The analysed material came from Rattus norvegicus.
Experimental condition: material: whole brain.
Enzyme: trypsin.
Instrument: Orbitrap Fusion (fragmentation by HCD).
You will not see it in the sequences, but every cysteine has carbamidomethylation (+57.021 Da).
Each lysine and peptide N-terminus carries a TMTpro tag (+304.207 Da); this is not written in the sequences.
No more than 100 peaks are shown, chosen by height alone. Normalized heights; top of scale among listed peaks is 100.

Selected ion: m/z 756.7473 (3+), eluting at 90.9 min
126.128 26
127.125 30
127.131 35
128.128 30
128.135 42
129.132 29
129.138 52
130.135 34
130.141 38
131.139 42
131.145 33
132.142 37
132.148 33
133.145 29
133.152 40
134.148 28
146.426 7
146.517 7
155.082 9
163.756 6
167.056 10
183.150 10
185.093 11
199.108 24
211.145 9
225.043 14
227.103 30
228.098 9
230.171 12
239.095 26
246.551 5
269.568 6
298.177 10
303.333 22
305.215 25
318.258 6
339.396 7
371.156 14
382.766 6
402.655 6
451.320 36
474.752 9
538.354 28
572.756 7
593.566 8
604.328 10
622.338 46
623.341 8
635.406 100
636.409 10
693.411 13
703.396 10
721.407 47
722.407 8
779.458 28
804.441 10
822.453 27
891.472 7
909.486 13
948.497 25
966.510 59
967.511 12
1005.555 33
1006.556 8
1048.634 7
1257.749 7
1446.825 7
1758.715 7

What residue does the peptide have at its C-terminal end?
K = lysine.

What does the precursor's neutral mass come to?
First m/z − 1.00728, then × 3: 2267.220 Da.

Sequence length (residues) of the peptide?
Residues: 17.

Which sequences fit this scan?
TESVTSGPLSPEGSPSK
Confidence: high, 99%

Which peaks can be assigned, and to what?
reporter ion at 126.128, reporter ion at 127.125, reporter ion at 127.131, reporter ion at 128.128, reporter ion at 128.135, reporter ion at 129.132, reporter ion at 129.138, reporter ion at 130.135, reporter ion at 130.141, reporter ion at 131.139, reporter ion at 131.145, reporter ion at 132.142, reporter ion at 132.148, reporter ion at 133.145, reporter ion at 133.152, reporter ion at 134.148, int(GP) at 155.082, int(PL-CO) at 183.150, int(SP) at 185.093, int(PE-CO) at 199.108, int(PL) at 211.145, int(PE) at 227.103, int(PLS) at 298.177, intact tag at 305.215, int(SPEG) at 371.156, y1 at 451.320, y2 at 538.354, b3-H2O at 604.328, b3 at 622.338, b3 M+1 at 623.341, y3 at 635.406, y3 M+1 at 636.409, a4 at 693.411, b4-H2O at 703.396, b4 at 721.407, b4 M+1 at 722.407, y5 at 779.458, b5-H2O at 804.441, b5 at 822.453, b6-H2O at 891.472, b6 at 909.486, b7-H2O at 948.497, b7 at 966.510, b7 M+1 at 967.511, y7 at 1005.555, y7 M+1 at 1006.556

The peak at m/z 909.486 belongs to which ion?
Assignment for m/z 909.486: b6, i.e. the first 6 residues (TESVTS), charge 1+.

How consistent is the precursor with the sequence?
Theoretical m/z 756.7453; mass error +2.6 ppm.

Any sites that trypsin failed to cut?
None present.